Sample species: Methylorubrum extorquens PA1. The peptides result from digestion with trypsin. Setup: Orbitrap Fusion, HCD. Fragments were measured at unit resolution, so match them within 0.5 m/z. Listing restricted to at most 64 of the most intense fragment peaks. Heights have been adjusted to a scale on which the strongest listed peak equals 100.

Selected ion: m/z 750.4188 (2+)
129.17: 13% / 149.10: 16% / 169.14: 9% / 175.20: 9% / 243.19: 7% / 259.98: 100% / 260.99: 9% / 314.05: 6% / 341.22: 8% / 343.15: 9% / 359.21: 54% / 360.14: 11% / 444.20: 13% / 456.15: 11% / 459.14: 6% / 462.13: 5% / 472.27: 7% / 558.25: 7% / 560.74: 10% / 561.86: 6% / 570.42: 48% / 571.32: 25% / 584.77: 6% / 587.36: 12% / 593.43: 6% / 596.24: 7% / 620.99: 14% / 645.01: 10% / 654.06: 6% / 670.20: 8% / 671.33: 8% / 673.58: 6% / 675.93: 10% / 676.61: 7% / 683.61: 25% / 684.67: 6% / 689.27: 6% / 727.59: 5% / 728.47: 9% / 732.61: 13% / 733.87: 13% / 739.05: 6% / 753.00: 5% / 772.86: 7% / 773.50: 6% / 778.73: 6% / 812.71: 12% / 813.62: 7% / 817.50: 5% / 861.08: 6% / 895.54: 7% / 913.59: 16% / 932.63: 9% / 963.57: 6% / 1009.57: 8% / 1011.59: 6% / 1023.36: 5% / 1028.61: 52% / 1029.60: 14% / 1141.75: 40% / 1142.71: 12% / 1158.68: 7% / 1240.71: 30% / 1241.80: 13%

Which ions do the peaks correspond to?
- y1+ +R, 175.20
- y5+, 570.42
- y6+ +I, 683.61
- y7+ +E, 812.71
- y8+ +T, 913.59
- y9+ +D, 1028.61
- y10+ +I, 1141.75
- y11+ +V, 1240.71
- y11++, 620.99
- b2+ +MQ, 259.98
- b3+ +V, 359.21
- b4+ +I, 472.27
- b5+ +D, 587.36
- b7+ +TE, 817.50
- y8-H2O+, 895.54
- y9-NH3+, 1011.59
- y12-H2O++, 675.93
- b2-NH3+, 243.19
- b3-H2O+, 341.22
- b9-H2O+, 1009.57
- b3+ isotope, 360.14
- y6+ isotope, 684.67
- y7+ isotope, 813.62
- y9+ isotope, 1029.60
- y10+ isotope, 1142.71
- y11+ isotope, 1241.80

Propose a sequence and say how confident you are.
MQVIDTEIPAVKR (confidence 0.99)

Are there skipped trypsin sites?
The peptide has 1, after K12.

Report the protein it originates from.
dTDP-4-dehydrorhamnose 3,5-epimerase (rfbC, A0AAX3WLI8), residues 1 to 13; it is shared, with other genes numbering 1.